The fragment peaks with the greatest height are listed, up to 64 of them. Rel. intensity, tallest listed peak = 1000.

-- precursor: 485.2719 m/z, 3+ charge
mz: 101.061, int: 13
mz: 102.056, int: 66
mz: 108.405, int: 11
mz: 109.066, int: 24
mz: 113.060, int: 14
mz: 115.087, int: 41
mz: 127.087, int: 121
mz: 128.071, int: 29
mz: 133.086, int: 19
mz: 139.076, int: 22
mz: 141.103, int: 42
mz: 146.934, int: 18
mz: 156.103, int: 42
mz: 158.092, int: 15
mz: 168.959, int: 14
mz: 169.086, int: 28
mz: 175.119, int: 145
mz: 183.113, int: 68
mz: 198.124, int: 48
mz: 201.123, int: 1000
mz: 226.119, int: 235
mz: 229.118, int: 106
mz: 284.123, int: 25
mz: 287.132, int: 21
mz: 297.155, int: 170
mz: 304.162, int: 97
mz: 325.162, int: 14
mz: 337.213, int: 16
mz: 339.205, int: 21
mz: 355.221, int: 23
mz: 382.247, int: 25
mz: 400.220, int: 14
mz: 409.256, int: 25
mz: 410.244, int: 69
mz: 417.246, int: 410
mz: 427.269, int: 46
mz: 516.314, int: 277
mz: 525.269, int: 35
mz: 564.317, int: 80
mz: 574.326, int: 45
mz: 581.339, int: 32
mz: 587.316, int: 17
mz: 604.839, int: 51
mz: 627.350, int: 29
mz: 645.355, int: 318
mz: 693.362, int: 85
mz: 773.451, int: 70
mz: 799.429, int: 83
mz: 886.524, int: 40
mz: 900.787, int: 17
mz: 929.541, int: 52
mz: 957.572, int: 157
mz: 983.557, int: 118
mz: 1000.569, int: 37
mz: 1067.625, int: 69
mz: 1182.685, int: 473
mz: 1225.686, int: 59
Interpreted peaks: 102.056 [E immonium], 158.092 [y1-NH3], 175.119 [y1], 198.124 [int PQ-CO], 201.123 [a2], 226.119 [int PQ], 229.118 [b2], 287.132 [y2-NH3], 297.155 [int PQA], 304.162 [y2], 400.220 [y3-NH3], 417.246 [y3], 516.314 [y4], 525.269 [b5], 581.339 [int PQALK[Carbamyl]], 604.839 [y10-NH3²⁺], 627.350 [y5-H2O], 645.355 [y5], 799.429 [y6-NH3], 929.541 [y7], 983.557 [y8-NH3], 1000.569 [y8], 1225.686 [y10]
Peptide call: DLPQALK[Carbamyl]EVLER (fair)

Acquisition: The specimen is from Pseudomonas aeruginosa BWHPSA046. Experimental condition: strain: PAO1; material: total cell lysate; extract: streptavidin enrichment of desthiobiotin-clicked proteins. Digestion enzyme: trypsin. Spectrometer: Q Exactive Plus. Note that fragments of known charge are reported as if singly charged.